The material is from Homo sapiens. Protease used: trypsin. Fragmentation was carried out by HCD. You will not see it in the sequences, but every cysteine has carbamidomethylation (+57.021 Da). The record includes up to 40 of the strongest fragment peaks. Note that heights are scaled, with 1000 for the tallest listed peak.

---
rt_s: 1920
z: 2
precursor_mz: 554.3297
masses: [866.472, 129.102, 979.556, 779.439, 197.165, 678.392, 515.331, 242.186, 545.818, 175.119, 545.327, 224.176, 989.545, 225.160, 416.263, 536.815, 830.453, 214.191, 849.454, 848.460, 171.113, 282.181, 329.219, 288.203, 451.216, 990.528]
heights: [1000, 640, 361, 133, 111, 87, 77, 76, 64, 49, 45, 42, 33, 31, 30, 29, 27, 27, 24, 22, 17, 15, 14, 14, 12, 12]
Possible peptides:
* KISTYVQIR (0.99)
PTMs: none
Molecular formula: C50H86N14O14
Calculated mass: 1106.6448 Da
Precursor error: +0.0 ppm
Explained intensity: 70%
Backbone bonds with an ion: 8 of 8
Precursor neutral mass: 1106.645 Da
Matched peaks: 175.119 = y1+, 288.203 = y2+, 416.263 = y3+, 515.331 = y4+, 678.392 = y5+, 779.439 = y6+, 866.472 = y7+, 979.556 = y8+, 242.186 = b2+, 329.219 = b3+, 848.460 = y7-H2O+, 849.454 = y7-NH3+, 224.176 = b2-H2O+, 225.160 = b2-NH3+, 214.191 = a2+, 545.327 = precursor-H2O++, 545.818 = precursor-NH3++, 451.216 = STYV internal